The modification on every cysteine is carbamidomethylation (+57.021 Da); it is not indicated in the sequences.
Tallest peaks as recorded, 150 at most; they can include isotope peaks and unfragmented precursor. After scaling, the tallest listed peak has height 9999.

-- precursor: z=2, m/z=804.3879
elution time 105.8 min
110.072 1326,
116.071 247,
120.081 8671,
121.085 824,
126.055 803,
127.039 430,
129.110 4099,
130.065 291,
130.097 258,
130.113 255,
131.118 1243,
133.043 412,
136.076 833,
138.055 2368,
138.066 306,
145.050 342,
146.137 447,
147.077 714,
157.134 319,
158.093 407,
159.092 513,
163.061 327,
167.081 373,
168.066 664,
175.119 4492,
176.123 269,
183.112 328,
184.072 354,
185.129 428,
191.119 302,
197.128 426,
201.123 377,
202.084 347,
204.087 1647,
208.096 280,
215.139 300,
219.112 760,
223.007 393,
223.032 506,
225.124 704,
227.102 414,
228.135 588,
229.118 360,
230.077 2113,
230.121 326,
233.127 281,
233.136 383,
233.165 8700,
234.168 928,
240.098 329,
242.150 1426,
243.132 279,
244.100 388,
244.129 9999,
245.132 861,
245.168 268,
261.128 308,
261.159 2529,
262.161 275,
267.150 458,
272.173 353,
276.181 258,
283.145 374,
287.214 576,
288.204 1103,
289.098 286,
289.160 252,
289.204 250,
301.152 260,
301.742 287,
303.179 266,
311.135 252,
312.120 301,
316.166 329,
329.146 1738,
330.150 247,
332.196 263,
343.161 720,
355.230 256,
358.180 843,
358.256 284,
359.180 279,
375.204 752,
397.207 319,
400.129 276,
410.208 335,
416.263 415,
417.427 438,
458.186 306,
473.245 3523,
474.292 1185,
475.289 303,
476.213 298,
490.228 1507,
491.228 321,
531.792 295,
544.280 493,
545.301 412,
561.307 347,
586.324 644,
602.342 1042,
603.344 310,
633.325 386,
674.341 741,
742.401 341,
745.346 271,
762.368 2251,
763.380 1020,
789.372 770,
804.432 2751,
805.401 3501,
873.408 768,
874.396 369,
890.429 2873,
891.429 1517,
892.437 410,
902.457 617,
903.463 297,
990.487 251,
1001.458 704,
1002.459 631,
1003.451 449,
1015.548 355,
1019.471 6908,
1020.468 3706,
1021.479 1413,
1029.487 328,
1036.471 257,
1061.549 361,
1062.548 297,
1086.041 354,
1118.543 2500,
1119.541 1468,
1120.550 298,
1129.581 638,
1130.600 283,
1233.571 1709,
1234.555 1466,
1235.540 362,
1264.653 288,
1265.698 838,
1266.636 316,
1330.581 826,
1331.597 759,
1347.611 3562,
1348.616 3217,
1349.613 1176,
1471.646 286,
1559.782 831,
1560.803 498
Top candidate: FINDVEQCQWIR 0.99
Modified residues: only the fixed ones
Mass error: +3.1 ppm
Species: Homo sapiens
Neutral mass: 1606.761 Da
Residues whose order the peaks leave open: F1-I2, Q9-W10
Ions assigned: 175.119 [y1] | 288.204 [y2] | 602.342 [y4] | 762.368 [y5] | 890.429 [y6] | 1019.471 [y7] | 1118.543 [y8] | 1233.571 [y9] | 1347.611 [y10] | 261.159 [b2] | 375.204 [b3] | 490.228 [b4] | 158.093 [y1-NH3] | 745.346 [y5-NH3] | 873.408 [y6-NH3] | 1001.458 [y7-H2O] | 1330.581 [y10-NH3] | 358.180 [b3-NH3] | 233.165 [a2] | 201.123 [internal VE-CO] | 202.084 [internal ND-CO] | 228.135 [internal IN] | 229.118 [internal VE] | 230.077 [internal ND] | 289.098 [internal QC] | 329.146 [internal NDV] | 343.161 [internal IND] | 458.186 [internal NDVE] | 120.081 [immonium F] | 133.043 [immonium C(cam)] | 159.092 [immonium W] | 121.085 [immonium F isotope] | 176.123 [y1 isotope] | 234.168 [a2 isotope] | 262.161 [b2 isotope] | 289.204 [y2 isotope] | 330.150 [internal NDV isotope] | 359.180 [b3-NH3 isotope] | 491.228 [b4 isotope] | 603.344 [y4 isotope] | 891.429 [y6 isotope] | 892.437 [y6 2nd isotope] | 1002.459 [y7-H2O isotope] | 1020.468 [y7 isotope] | 1021.479 [y7 2nd isotope] | 1119.541 [y8 isotope] | 1120.550 [y8 2nd isotope] | 1348.616 [y10 isotope] | 1349.613 [y10 2nd isotope]

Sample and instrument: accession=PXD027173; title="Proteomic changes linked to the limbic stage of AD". Organism: Homo sapiens. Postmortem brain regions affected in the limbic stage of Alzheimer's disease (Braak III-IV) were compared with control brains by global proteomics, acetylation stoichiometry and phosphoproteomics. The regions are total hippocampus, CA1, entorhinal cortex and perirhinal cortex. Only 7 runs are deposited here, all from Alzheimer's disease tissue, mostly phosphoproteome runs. Sample conditions: material: brain tissue, entorhinal cortex; clinical group: Alzheimer's disease (Braak stage III-IV); extract: NAS-d3 chemical acetylation, unenriched peptides (global proteome and acetylome). Digested with trypsin. Spectra from Q Exactive HF, fragmentation method HCD.